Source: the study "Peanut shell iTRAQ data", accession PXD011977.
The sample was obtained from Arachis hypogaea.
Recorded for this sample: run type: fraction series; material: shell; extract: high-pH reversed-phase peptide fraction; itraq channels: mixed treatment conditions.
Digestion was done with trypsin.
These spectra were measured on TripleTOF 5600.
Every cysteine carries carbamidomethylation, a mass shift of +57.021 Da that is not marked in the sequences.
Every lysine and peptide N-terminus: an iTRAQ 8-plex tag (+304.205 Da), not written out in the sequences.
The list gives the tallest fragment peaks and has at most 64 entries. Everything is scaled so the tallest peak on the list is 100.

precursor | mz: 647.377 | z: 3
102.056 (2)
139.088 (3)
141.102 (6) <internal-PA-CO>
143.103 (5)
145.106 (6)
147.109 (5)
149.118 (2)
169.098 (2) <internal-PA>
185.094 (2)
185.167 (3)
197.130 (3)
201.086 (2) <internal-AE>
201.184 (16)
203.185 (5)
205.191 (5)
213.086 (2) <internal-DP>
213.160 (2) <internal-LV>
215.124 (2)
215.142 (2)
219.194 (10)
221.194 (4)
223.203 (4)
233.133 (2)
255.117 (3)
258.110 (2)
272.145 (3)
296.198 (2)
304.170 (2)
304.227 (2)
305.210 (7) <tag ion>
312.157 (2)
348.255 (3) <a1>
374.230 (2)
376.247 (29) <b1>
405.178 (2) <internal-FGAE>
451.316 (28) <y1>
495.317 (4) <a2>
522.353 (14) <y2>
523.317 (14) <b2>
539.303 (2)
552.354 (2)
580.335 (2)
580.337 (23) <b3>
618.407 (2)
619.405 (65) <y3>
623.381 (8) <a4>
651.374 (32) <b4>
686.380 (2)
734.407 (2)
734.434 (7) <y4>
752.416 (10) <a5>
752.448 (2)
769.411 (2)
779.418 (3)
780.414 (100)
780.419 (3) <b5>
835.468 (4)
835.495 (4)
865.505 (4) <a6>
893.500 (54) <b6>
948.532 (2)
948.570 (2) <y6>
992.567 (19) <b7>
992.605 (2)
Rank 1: AFGAELVLTDPAK
P(correct): 99%
Alternatives: -
Mods: only the fixed ones
Formula: C75[13C]14H146N20[15N]2O25
Calculated monoisotopic mass: 1939.1240 Da
Explained intensity: 60%
Bonds covered: 11 of 12
Precursor neutral mass: 1939.109 Da
Order not shown by the fragments: L8-T9